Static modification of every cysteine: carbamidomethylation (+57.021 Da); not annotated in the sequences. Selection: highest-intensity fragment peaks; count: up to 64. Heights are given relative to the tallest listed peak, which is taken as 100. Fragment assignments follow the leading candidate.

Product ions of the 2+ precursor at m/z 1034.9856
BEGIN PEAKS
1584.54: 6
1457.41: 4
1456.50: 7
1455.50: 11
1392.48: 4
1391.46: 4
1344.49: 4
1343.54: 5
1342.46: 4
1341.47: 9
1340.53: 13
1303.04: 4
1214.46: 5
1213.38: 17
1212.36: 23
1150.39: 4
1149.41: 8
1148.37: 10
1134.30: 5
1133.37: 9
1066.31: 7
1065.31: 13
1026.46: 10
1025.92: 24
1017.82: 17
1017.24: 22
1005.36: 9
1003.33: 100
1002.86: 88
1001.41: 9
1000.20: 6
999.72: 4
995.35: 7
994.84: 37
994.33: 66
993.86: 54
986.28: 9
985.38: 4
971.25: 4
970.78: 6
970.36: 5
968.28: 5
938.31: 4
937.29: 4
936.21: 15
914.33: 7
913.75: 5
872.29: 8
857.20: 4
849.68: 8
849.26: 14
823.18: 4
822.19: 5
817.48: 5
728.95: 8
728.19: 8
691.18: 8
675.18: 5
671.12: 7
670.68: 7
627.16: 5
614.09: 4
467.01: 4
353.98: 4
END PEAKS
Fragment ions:
mz,ion
675.18,y6
822.19,y7
936.21,y8
1065.31,y9
1212.36,y10
1340.53,y11
670.68,y11²⁺
1455.50,y12
728.19,y12²⁺
1584.54,y13
849.26,y14²⁺
913.75,y15²⁺
970.36,y16²⁺
614.09,b5
857.20,b7
1133.37,b9
353.98,b3-H2O
467.01,b4-H2O
986.28,b8-H2O
1025.92,parent-H2O²⁺
937.29,y8 13C
1066.31,y9 13C
1134.30,b9 13C
1213.38,y10 13C
1341.47,y11 13C
1456.50,y12 13C
Match: EIELEDKFENM[Oxidation]GAQMLR (confidence 0.70) / EIELEDKFENMGAQM[Oxidation]LR (confidence 0.30)
The site of the modification is ambiguous.
Neutral mass: 2067.957 Da

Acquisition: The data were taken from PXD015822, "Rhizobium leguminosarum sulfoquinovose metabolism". Sample from Rhizobium cf. leguminosarum. The proteins had been digested by trypsin. Data were collected with CID fragmentation on LTQ Orbitrap Elite. Fragment m/z values are accurate only to about 0.5.